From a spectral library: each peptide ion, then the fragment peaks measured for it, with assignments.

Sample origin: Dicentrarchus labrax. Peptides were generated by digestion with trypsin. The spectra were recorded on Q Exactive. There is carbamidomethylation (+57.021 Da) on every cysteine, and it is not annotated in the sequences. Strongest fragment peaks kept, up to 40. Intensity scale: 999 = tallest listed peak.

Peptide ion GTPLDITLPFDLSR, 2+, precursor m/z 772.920
115.087 41
120.081 26 Imm-F
131.082 27 a2
175.119 67 y1
183.149 305 internal PL-CO
201.123 28 internal LS
211.144 155 internal PL
238.119 98 b3-H2O
256.129 36 b3
262.151 32 y2
326.171 732 internal PLD
360.155 48 internal PFD
375.235 181 y3
409.208 29
411.260 137
425.239 27
427.219 32 internal TPLD
439.255 95 internal PLDI
466.230 84 b5-H2O
473.239 31 y4-NH3
484.240 27 b5
490.262 27 y4
522.292 107
540.303 77 internal PLDIT
579.314 75 b6-H2O
625.392 26
635.376 51
637.330 26 y5
653.387 33 internal PLDITL
680.361 36 b7-H2O
693.885 35 y12²⁺
717.356 56 y6-NH3
734.383 999 y6
793.446 32 b8-H2O
847.467 322 y7
948.515 716 y8
1061.598 255 y9
1176.626 394 y10
1289.711 78 y11
1386.763 31 y12
Confidence: confident

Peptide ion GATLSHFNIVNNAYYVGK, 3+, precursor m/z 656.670
136.076 526 Imm-Y
147.113 120 y1
186.124 121 y2-H2O
204.134 604 y2
214.086 147
225.098 146 internal SH
229.093 255 internal NN
230.113 148 b3
299.138 114 internal YY-CO
300.130 373 internal NNA
303.203 515 y3
327.133 149 internal YY
349.150 129 internal NAY
398.171 112 internal AYY
405.698 208 b8-H2O²⁺
418.172 110
448.243 102
457.248 107
463.193 196 internal NNAY
466.266 559 y4
486.210 111 internal SHFN
599.294 153
609.230 115
626.258 101
629.329 451 y5
632.336 163
700.369 251 y6
714.355 194 b7
800.404 113 a8
810.389 191 b8-H2O
813.426 127
814.410 278 y7
828.399 999 b8
911.425 215 y8-NH3
913.492 184 a9
923.474 168 b9-H2O
928.451 746 y8
941.484 841 b9
1027.520 172 y9
1040.555 111 b10
Confidence: confident

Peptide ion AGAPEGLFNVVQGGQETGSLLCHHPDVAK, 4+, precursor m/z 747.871
218.150 179 y2
227.102 212 internal PE
228.134 161 internal VQ
243.108 212 internal QGG
262.118 292 internal FN
284.124 256 internal PEG
300.155 397
317.218 289 y3
369.213 172
397.208 259 y10³⁺
413.239 297
529.298 999 y5
596.303 230 b7
658.320 410 internal PEGLFN
666.356 327 y6
667.342 151 y12²⁺
717.861 273 y13²⁺
743.372 172 b8
757.387 501
782.381 166 y14²⁺
803.417 212 y7
840.386 230 b9-NH3
857.412 511 b9
875.421 167
899.366 445
903.433 598 y17²⁺
939.459 175 b10-NH3
950.440 166
956.483 553 b10
958.462 197 y18-H2O²⁺
958.951 642 y18-NH3²⁺
963.446 275 y8
967.461 151 y18²⁺
967.965 220 y18²⁺ 13C
970.404 997
1016.997 282 y19²⁺
1076.531 236 y9
1083.488 387
1333.669 261 y12
1434.715 249 y13
Confidence: confident

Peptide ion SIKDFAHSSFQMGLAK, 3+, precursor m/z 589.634
128.107 61
129.102 561 y1-H2O
130.086 162 y1-NH3
136.076 634
147.113 202 y1
173.128 925 a2
175.119 91
186.087 42
201.123 107 b2
207.113 58
218.150 179 y2
232.140 62
235.107 93
244.165 78
249.159 639
277.154 279
345.224 84
348.191 47
388.255 77 y4
444.292 78
462.235 60 internal KDFA
500.282 94
515.330 194
519.295 84 y5
543.277 52
553.280 43 y10²⁺
599.293 65
646.369 253
662.354 57 b6
720.344 46
720.842 47
774.426 68
783.889 107 y14²⁺
794.424 62 y7
831.449 430
881.452 97 y8
902.486 999
968.485 210 y9
1065.550 171
1105.543 63 y10
Confidence: confident

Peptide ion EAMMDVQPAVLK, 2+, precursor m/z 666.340
101.071 81 Imm-Q
102.055 122 a1
104.053 726 Imm-M
110.072 144
120.081 245
129.102 225 y1-H2O
130.087 114 y1-NH3
136.076 195
147.113 237 y1
155.081 150
159.092 98
169.097 131 internal PA
173.092 390 a2
175.119 84
183.077 239 b2-H2O
185.165 90
187.090 135
201.087 790 b2
235.093 159 internal MM-CO
247.075 132 internal MD
260.197 349 y2
263.088 83 internal MM
268.166 281 internal PAV
295.144 196
314.117 483 b3-H2O
332.127 269 b3
359.028 311
359.265 114 y3
369.159 161
378.115 296 internal MMD
381.250 104 internal PAVL
408.228 127
527.355 999 y5
560.185 140 b5-H2O
637.402 162
638.387 328 y6-NH3
655.414 198 y6
754.483 254 y7
869.508 626 y8
1000.548 350 y9
Confidence: confident

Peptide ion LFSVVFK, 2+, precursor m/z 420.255
70.066 33
71.086 126
72.082 73 Imm-V
84.082 32 Imm-K-NH3
85.102 59
86.097 999 Imm-L/I
87.056 10
120.081 587 Imm-F
129.102 97 y1-H2O
130.086 47 y1-NH3
136.076 14
147.113 108 y1
149.024 107
159.113 24 internal SV-CO
187.108 102 internal SV
219.150 23 internal VF-CO
233.165 388 a2
235.108 19 internal FS
241.155 18
247.144 10 internal VF
261.159 55 b2
276.170 40 y2-H2O
286.176 110 internal SVV
294.181 265 y2
316.166 69 internal FSV-H2O
330.181 14 b3-H2O
334.176 23 internal FSV
393.250 110 y3
405.250 27
433.246 24 internal FSVV
492.319 24 y4
579.351 202 y5
708.409 10 y6-H2O
726.419 67 y6
Confidence: confident